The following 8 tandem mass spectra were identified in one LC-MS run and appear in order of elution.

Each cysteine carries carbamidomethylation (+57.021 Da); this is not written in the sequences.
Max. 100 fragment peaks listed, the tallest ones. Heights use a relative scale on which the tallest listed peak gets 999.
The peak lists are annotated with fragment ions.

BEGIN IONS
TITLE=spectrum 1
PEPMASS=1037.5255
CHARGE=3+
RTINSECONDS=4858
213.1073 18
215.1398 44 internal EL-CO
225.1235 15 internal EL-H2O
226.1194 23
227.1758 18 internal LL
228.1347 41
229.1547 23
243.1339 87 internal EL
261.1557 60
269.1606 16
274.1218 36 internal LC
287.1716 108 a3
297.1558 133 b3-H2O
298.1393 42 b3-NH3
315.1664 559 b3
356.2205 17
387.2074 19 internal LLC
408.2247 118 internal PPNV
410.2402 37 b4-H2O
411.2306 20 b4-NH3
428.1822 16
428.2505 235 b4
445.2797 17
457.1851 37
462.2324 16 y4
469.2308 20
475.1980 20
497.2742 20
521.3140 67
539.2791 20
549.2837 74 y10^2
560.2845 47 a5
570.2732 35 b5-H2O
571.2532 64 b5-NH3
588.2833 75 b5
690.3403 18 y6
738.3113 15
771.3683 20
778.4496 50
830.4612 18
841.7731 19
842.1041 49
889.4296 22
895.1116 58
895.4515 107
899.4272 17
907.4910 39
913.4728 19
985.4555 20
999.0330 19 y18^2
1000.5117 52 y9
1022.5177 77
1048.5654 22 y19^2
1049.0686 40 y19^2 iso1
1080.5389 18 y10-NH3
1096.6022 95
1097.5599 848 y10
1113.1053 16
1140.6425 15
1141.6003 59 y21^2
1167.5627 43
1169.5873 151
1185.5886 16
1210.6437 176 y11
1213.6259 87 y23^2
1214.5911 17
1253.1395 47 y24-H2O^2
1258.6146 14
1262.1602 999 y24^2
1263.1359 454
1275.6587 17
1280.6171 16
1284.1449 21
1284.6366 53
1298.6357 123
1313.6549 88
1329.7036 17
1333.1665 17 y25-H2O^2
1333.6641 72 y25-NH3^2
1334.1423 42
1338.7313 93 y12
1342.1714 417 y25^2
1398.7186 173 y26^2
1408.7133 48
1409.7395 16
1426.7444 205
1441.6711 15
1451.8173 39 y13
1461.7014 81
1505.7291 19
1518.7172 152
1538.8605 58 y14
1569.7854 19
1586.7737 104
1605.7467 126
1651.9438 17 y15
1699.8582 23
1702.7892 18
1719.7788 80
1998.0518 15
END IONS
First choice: NSLLCPSGGEVSEELSLKLPPNVVEESAR - confident, 99%
Calculated mass: 3109.5601 Da | Bond coverage: 16 of 28 | Precursor neutral mass: 3109.555 Da

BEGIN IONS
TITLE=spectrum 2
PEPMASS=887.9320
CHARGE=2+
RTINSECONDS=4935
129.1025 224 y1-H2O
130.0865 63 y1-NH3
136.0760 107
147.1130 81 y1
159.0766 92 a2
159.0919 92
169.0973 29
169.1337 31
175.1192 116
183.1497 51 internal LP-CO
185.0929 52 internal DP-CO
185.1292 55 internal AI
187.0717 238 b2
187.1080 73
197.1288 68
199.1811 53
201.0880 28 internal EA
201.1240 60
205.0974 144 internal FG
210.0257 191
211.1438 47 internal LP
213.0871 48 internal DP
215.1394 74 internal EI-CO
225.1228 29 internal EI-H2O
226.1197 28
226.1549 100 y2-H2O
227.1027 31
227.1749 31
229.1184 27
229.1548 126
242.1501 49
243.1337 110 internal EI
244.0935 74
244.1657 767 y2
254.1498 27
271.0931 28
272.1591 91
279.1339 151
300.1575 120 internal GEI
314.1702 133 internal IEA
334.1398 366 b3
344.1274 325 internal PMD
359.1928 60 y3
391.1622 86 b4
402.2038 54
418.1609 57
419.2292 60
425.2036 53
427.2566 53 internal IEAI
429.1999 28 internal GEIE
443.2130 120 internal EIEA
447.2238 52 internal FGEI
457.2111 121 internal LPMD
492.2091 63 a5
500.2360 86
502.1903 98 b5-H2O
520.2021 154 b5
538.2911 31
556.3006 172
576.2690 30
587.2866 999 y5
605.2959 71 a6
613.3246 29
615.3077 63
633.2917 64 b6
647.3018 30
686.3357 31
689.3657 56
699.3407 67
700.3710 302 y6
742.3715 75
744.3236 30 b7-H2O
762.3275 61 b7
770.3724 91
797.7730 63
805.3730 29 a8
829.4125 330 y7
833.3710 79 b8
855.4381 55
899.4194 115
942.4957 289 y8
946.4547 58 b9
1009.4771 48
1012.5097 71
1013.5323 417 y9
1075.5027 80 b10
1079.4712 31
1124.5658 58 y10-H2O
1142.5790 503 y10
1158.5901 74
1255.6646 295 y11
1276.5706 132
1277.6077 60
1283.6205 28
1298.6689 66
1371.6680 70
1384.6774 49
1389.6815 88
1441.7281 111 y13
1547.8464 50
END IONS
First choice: GEFGEIEAIELPMDPK - confident, 99%
Calculated mass: 1773.8495 Da | Bond coverage: 13 of 15 | Precursor neutral mass: 1773.849 Da

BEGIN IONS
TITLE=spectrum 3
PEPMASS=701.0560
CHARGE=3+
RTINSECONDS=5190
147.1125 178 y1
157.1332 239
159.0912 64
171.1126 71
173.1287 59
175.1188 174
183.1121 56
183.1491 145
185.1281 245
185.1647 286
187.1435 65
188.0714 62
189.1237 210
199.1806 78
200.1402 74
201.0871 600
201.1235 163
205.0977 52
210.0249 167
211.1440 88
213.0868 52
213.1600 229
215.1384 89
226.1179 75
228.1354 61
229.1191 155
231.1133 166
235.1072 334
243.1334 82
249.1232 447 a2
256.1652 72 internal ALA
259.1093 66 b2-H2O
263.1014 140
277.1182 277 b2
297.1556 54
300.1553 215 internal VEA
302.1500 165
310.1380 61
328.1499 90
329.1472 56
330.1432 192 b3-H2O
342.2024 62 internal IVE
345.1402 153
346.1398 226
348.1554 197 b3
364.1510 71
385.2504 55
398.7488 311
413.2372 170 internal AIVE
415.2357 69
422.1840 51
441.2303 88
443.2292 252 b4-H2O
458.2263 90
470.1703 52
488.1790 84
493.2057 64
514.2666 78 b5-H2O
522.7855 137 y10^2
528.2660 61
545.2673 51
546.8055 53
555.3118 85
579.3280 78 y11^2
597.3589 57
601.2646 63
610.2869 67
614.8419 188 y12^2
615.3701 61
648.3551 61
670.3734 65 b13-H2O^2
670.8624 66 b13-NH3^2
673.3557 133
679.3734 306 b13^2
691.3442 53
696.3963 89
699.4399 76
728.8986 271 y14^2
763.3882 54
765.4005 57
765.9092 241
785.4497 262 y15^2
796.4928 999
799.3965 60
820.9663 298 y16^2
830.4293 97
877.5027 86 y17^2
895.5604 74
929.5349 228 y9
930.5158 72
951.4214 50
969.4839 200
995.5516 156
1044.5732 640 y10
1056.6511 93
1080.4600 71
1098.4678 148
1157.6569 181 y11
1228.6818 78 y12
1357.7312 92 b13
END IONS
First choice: EFALAIVEALN(+0.98)GKEVAAQVK - confident, 98%
Calculated mass: 2100.1467 Da | Bond coverage: 11 of 19 | Precursor neutral mass: 2100.146 Da

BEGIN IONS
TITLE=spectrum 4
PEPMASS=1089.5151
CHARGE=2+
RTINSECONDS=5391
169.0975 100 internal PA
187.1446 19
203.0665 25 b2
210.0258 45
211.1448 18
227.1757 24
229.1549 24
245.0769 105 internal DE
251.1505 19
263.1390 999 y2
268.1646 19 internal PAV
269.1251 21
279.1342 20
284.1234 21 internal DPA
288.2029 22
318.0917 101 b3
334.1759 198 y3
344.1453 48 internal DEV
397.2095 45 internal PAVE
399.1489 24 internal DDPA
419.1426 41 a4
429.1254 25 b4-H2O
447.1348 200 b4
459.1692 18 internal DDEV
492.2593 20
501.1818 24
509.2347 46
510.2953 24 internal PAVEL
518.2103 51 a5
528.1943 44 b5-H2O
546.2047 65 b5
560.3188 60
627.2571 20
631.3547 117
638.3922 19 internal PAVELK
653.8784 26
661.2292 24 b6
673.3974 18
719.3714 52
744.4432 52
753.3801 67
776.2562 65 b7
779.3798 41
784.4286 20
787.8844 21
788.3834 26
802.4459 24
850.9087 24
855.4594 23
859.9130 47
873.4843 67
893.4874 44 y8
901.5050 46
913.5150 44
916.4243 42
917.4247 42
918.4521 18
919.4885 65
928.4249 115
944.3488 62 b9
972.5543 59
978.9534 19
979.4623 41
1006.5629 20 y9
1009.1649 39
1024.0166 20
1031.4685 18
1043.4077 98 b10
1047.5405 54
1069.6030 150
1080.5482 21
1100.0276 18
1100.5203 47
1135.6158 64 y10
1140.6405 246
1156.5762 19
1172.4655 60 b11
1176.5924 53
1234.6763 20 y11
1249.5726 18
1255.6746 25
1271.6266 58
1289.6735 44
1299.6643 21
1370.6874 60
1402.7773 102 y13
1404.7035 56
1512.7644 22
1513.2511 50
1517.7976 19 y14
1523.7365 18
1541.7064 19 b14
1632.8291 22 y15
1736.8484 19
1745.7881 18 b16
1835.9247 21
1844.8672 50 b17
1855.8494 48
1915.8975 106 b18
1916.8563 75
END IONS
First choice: SDDEVDDPAVELKQFGVAPF - confident, 99%
Calculated mass: 2177.0164 Da | Bond coverage: 14 of 19 | Precursor neutral mass: 2177.016 Da

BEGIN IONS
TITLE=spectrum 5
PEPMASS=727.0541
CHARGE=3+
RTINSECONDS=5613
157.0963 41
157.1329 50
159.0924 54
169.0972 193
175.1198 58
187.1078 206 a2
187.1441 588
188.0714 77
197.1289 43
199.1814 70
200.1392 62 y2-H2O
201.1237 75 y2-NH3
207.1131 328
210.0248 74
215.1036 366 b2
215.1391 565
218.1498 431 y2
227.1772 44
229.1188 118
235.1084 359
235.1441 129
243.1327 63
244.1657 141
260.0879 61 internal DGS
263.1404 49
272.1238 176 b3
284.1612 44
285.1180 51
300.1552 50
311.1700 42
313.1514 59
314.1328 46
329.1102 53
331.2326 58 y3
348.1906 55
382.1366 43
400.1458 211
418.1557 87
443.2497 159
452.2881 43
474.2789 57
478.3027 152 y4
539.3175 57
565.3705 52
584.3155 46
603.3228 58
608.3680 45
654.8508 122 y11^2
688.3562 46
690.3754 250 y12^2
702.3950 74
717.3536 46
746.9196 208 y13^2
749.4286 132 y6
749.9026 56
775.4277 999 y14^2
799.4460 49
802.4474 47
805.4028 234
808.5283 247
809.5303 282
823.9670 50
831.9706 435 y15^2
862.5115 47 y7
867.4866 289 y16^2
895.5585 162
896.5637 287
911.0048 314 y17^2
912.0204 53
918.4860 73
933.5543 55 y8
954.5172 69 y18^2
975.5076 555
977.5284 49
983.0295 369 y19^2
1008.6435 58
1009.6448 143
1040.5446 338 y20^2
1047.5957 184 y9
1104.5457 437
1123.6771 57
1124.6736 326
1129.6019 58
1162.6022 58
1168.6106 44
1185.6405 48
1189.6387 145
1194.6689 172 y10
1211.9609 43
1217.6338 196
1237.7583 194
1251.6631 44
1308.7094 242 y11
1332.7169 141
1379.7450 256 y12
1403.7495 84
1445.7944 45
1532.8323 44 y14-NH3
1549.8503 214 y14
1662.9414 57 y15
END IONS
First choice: VDGSSALGLANFNAIRDFIAK - confident, 99%
Calculated mass: 2178.1433 Da | Bond coverage: 18 of 20 | Precursor neutral mass: 2178.140 Da

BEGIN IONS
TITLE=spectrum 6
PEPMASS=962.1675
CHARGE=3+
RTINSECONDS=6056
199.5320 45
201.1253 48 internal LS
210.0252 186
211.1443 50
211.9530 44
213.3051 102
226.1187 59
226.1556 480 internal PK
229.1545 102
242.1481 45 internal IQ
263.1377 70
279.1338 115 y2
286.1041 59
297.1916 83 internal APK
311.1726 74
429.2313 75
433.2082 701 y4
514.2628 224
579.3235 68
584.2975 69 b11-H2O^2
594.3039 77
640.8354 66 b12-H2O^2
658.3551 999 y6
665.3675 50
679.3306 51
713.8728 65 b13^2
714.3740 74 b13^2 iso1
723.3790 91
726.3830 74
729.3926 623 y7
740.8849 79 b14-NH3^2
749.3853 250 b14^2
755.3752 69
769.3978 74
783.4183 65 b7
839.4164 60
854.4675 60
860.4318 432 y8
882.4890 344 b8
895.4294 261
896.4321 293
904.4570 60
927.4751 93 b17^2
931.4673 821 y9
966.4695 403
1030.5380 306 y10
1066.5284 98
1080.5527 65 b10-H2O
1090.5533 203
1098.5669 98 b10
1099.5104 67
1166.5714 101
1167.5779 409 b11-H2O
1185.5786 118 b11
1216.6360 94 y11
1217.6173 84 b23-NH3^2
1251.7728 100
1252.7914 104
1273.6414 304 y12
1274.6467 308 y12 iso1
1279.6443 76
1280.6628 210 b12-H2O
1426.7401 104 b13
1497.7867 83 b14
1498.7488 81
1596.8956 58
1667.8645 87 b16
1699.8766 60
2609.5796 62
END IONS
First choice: LFNHLSAVSESIQALGWVAMAPKPGPY via the M+1 peak - probable, 90%
Calculated mass: 2882.4789 Da | Bond coverage: 15 of 26 | Precursor neutral mass: 2883.481 Da (M+1 peak)

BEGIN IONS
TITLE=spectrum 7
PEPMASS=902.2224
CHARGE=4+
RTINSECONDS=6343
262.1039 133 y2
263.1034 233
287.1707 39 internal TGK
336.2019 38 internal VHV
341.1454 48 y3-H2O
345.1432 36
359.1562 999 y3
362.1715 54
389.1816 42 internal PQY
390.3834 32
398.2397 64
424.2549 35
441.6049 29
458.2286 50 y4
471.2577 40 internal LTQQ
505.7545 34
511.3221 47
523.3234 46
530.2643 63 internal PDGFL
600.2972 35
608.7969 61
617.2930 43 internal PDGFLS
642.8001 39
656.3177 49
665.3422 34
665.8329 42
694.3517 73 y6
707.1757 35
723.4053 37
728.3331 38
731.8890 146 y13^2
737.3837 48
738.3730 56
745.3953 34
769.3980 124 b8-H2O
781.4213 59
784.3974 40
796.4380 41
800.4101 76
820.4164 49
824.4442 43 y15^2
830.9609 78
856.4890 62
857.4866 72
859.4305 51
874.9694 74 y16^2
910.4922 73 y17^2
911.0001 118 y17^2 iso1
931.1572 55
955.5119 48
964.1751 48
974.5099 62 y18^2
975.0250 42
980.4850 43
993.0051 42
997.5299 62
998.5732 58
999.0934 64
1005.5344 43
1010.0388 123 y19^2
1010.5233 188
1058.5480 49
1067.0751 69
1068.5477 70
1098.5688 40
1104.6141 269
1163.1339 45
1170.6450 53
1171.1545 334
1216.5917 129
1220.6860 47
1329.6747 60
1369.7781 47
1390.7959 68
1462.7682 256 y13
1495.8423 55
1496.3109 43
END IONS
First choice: ASVPDGFLSELTQQLAQATGKPPQYIAVHVVPDQ via the M+1 peak - probable, 90%
Calculated mass: 3603.8573 Da | Bond coverage: 10 of 33 | Precursor neutral mass: 3604.860 Da (M+1 peak)

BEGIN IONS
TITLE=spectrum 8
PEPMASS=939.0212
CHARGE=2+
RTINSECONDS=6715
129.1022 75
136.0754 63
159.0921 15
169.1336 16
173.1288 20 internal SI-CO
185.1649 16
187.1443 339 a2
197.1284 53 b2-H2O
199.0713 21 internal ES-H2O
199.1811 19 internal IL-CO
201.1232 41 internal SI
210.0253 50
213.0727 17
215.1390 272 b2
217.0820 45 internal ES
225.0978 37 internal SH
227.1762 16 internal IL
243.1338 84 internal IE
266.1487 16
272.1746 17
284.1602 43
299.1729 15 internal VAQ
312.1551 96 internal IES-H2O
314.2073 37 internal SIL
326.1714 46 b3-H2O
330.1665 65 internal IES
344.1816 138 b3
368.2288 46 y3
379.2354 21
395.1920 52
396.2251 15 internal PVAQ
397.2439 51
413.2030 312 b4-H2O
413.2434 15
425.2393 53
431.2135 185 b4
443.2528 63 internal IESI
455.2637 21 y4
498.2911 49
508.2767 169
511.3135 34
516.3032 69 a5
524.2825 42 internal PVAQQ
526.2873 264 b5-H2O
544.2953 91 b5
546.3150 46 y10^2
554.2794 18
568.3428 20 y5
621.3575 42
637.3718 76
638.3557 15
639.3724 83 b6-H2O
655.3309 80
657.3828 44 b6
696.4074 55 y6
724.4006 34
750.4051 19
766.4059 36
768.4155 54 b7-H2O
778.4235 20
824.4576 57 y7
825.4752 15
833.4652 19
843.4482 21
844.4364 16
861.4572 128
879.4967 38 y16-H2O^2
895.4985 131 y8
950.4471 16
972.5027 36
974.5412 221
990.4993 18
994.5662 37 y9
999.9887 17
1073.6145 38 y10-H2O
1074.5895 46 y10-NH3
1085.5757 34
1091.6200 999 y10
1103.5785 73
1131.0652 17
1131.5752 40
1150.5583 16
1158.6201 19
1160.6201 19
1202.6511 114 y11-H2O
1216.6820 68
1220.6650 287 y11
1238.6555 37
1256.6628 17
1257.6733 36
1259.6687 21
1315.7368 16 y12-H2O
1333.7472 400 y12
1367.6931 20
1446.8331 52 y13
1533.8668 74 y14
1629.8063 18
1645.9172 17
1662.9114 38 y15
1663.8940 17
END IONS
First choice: TIESILEPVAQQISHLV - confident, 99%
Calculated mass: 1876.0306 Da | Bond coverage: 13 of 16 | Precursor neutral mass: 1876.028 Da

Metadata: The sample material stems from Homo sapiens. The spectra were recorded with HCD fragmentation.